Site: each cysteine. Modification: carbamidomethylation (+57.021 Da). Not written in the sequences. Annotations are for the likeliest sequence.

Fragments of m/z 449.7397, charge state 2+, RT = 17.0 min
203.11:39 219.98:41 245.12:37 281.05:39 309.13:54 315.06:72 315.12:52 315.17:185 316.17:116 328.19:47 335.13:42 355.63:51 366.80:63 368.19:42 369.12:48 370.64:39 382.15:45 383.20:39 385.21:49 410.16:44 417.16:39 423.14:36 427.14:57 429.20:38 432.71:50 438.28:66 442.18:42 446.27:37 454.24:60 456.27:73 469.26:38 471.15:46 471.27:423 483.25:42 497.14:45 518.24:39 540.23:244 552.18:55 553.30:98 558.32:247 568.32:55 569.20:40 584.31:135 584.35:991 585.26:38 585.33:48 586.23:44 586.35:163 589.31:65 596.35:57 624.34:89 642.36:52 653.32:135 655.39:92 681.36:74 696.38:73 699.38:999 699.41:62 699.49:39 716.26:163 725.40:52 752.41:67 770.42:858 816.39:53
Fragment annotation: 315.17 y3 +PAQ | 471.27 y4 +R | 584.35 y5 +L | 699.38 y6 +D | 770.42 y7 +A | 584.31 b6 | 681.36 b7 +P | 752.41 b8 +A | 454.24 y4-NH3 | 368.19 b8-NH3^2+ | 438.28 internal LRPA
Assignment: GAADLRPAQ
Confidence: 0.99
Molecular formula: C37H63N13O13
Theoretical neutral mass: 897.4668 Da
Precursor mass error: -2.2 ppm
Matched intensity: 53%
Cleavages seen: 7 of 8
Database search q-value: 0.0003
Protein match: TolR protein (tolR, A0A0H3CEM6)
Residues: 164-172
Organism: Caulobacter vibrioides
Measured neutral mass: 897.465 Da
Termini: one end was not made by the enzyme
Order not shown by the fragments: G1-A2

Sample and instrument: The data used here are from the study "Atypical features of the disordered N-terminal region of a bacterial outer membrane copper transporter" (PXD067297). Sample species: Caulobacter vibrioides NA1000. Sample conditions: strain: NA1000; medium: PYE. Digested with trypsin. The mass spectrometer used for acquisition was timsTOF Pro.